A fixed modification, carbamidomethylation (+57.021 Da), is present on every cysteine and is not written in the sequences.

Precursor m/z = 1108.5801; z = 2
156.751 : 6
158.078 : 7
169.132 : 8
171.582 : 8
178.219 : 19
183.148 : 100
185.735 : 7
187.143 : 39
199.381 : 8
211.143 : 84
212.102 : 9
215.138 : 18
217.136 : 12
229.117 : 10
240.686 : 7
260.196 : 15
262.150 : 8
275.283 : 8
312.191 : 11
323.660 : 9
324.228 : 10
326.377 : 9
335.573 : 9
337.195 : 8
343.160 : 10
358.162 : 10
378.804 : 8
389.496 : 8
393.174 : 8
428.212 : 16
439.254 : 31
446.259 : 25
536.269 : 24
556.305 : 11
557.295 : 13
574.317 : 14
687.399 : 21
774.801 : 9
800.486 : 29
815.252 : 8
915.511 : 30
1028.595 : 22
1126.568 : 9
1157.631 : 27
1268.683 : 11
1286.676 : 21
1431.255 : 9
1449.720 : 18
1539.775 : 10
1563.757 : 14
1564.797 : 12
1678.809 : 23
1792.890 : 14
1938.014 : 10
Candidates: {"TIPIIDNYEELDLLQGEIK": "firm"}
Formula: C100H162N22O34
Matched intensity: 44%
Cleavages seen: 12 of 18
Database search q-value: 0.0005
Protein match: Orn/DAP/Arg decarboxylase 2 (Fjoh_2811, A5FG36)
Neutral mass: 2215.146 Da
Peak identities:
156.751 : 6 none
158.078 : 7 none
169.132 : 8 none
171.582 : 8 none
178.219 : 19 none
183.148 : 100 none
185.735 : 7 none
187.143 : 39 a2
199.381 : 8 none
211.143 : 84 none
212.102 : 9 none
215.138 : 18 b2
217.136 : 12 none
229.117 : 10 none
240.686 : 7 none
260.196 : 15 y2
262.150 : 8 none
275.283 : 8 none
312.191 : 11 b3
323.660 : 9 none
324.228 : 10 int IPI
326.377 : 9 none
335.573 : 9 none
337.195 : 8 none
343.160 : 10 int IDN
358.162 : 10 int ELD
378.804 : 8 none
389.496 : 8 none
393.174 : 8 none
428.212 : 16 int LQGE
439.254 : 31 int PIID
446.259 : 25 y4
536.269 : 24 none
556.305 : 11 y5-H2O
557.295 : 13 y5-NH3
574.317 : 14 y5
687.399 : 21 y6
774.801 : 9 none
800.486 : 29 y7
815.252 : 8 none
915.511 : 30 y8
1028.595 : 22 y9
1126.568 : 9 none
1157.631 : 27 y10
1268.683 : 11 none
1286.676 : 21 y11
1431.255 : 9 none
1449.720 : 18 none
1539.775 : 10 none
1563.757 : 14 none
1564.797 : 12 none
1678.809 : 23 y14
1792.890 : 14 none
1938.014 : 10 none

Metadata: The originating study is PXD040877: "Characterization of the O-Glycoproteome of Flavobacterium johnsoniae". Source organism: Flavobacterium johnsoniae UW101. Experimental condition: strain: UW101; material: soluble fraction; extract: SDS-PAGE gel bands, trypsin digest. The proteins underwent trypsin digestion. Instrument for these spectra: Orbitrap Fusion Lumos.